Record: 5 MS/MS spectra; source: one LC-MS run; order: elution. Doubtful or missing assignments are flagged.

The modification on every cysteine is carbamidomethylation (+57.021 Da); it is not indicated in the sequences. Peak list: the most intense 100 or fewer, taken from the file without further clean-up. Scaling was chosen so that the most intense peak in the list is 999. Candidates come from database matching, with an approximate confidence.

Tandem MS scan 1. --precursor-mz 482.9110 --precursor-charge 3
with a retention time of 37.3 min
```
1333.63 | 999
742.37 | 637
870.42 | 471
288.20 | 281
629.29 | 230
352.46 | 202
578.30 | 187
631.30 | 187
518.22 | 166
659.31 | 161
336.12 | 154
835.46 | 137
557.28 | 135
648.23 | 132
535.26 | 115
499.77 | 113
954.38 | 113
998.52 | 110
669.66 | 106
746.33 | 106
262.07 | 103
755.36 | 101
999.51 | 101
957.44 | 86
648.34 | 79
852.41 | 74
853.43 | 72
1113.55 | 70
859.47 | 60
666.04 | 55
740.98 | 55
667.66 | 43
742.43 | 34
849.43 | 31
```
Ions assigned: 288.20 (y2 +LR); 629.29 (y5 +N(-17.03)ED); 742.37 (y6 +L); 870.42 (y7 +Q); 998.52 (y8 +K); 499.77 (y8(2+)); 1113.55 (y9 +D); 557.28 (y9(2+)); 1333.63 (y11 +GY); 852.41 (y7-H2O)
Leading candidate: LGYDKQLN(-17.03)EDLR
Chance of being right: 0.70

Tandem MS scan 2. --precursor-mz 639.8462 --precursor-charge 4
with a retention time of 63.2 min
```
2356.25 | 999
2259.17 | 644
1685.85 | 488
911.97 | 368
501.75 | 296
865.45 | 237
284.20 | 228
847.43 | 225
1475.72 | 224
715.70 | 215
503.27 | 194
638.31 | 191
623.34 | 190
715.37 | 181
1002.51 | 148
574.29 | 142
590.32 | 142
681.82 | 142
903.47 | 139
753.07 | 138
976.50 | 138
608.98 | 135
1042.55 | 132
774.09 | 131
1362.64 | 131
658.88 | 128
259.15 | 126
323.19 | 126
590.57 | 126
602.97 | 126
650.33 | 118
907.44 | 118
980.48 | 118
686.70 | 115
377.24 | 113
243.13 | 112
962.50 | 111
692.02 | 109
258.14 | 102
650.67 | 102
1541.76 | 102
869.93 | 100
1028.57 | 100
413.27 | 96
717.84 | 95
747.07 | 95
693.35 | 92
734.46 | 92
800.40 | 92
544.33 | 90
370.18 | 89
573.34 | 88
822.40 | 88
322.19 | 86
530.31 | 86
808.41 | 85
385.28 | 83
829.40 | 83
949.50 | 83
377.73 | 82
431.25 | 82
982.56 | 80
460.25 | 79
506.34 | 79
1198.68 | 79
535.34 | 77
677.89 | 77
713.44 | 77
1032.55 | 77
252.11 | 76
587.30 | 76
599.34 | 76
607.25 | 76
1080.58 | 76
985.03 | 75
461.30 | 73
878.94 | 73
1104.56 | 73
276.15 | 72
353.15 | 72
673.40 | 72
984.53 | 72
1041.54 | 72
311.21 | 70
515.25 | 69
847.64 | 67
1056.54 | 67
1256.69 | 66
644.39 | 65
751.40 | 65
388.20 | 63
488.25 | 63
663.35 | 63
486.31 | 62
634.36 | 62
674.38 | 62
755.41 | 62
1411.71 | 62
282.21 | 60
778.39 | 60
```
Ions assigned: 623.34 (y5); 751.40 (y6 +Q); 808.41 (y7 +G); 865.45 (y8 +G); 1002.51 (y9 +H); 501.75 (y9(2+)); 1362.64 (y13); 681.82 (y13(2+)); 1475.72 (y14 +L); 1685.85 (y16 +PL); 911.97 (y17(2+) +H); 980.48 (y18(2+) +H); 715.37 (y20(3+) +AI); 753.07 (y21(3+) +L); 2356.25 (y22 +V); 413.27 (b4); 734.46 (b7 +AIH); 258.14 (y2-H2O); 847.43 (y8-H2O); 1032.55 (b20-NH3(2+)); 385.28 (a4); 252.11 (int. HGG); 284.20 (int. VLA); 322.19 (int. AIH); 715.70 (y20(3+) M+1)
Leading candidate: TVVLAIHHPLLSN(+0.98)GTHGGQFSLEK
Chance of being right: 0.95

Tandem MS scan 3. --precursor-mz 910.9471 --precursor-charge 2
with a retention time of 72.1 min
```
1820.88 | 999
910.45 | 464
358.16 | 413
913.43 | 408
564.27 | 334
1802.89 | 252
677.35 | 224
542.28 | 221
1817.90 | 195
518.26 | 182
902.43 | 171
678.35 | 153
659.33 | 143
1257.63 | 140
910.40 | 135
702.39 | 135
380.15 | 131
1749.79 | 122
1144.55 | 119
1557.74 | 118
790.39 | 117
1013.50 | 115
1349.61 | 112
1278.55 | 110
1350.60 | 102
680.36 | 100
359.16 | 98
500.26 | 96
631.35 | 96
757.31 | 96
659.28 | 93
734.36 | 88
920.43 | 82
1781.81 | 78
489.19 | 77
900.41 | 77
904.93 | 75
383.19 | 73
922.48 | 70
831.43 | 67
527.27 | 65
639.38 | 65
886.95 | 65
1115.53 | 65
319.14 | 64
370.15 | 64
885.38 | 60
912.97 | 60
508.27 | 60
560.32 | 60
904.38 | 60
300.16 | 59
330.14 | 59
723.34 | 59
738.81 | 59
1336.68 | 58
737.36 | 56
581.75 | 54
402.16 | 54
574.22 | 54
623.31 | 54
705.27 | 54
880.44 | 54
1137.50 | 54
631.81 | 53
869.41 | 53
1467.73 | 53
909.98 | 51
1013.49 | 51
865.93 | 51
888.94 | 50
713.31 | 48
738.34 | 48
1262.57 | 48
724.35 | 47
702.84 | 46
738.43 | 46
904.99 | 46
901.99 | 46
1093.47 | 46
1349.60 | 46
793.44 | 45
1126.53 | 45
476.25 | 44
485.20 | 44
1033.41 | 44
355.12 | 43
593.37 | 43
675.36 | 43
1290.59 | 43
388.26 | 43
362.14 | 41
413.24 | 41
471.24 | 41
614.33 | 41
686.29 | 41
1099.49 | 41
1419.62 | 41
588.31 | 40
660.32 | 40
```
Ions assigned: 518.26 (y6); 631.35 (y7 +L); 702.39 (y8 +A); 831.43 (y9 +E); 1013.50 (y11 +E(-18.01)A); 1144.55 (y12 +M); 1257.63 (y13 +L); 300.16 (b3 +LAD); 564.27 (b5 +TY); 677.35 (b6 +L); 500.26 (y6-H2O); 614.33 (y7-NH3); 1126.53 (y12-H2O); 383.19 (b4-H2O); 659.33 (b6-H2O); 790.39 (b7-H2O); 1557.74 (b16-H2O); 902.43 (prec-NH3(2+)); 1820.88 (prec); 380.15 (int. DTY); 678.35 (b6 M+1)
Leading candidate: LADTYLME(-18.01)AEALGGTGAR
Chance of being right: 0.35

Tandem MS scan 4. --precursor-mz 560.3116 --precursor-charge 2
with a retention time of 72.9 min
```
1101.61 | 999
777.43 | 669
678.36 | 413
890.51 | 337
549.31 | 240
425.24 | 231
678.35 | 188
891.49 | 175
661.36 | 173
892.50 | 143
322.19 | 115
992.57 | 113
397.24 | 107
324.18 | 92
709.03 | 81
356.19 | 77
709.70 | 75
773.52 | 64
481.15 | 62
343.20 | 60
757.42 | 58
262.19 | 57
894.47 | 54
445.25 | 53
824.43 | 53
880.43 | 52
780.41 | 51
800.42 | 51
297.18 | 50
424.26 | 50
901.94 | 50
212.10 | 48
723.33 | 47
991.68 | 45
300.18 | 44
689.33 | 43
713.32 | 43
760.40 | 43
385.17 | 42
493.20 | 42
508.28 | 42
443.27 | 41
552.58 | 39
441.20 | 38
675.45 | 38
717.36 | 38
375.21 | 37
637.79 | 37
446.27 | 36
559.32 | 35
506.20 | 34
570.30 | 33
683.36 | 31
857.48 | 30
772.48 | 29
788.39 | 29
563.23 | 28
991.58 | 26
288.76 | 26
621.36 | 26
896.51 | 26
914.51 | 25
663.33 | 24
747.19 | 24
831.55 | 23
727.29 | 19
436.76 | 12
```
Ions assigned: 322.19 (y2 +FR); 549.31 (y4 +NL); 678.36 (y5 +E); 777.43 (y6 +V); 890.51 (y7 +I); 991.58 (y8 +T); 343.20 (b3 +QTI); 760.40 (y6-NH3); 436.76 (y7-H2O(2+)); 212.10 (b2-H2O); 424.26 (b4-H2O); 425.24 (b4-NH3)
Leading candidate: QTIVENLFR
Chance of being right: 0.99

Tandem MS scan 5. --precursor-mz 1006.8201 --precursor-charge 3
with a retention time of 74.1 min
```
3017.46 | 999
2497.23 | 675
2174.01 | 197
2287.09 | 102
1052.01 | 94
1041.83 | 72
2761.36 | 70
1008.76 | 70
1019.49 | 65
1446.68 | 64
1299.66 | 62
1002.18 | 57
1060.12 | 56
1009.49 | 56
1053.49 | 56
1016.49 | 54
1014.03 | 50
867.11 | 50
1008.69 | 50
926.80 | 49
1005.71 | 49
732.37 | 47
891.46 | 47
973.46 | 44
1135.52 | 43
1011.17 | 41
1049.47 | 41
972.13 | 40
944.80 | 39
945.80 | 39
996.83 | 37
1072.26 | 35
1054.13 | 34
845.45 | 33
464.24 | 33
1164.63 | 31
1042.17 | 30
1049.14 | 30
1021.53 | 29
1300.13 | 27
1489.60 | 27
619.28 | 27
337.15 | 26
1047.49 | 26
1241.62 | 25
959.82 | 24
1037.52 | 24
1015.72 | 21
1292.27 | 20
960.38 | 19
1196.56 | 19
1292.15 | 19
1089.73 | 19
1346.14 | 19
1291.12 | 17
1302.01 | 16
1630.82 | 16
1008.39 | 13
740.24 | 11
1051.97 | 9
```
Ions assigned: nothing assigned
Leading candidate: none found

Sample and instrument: The sample was prepared from Flavobacterium johnsoniae. The study asks what the TamA-like lipoprotein TamL does in the Bacteroidota Flavobacterium johnsoniae, using an IPTG-controlled TamL depletion strain. Cells were grown with IPTG (TamL expressed) or without it (TamL depleted), and outer membrane fractions and outer membrane vesicles were compared by label-free proteomics, with lipidomics and pull-downs as further analyses. Sample details: medium: CYE medium. Enzymatic digestion was performed using trypsin. MS used: timsTOF Pro.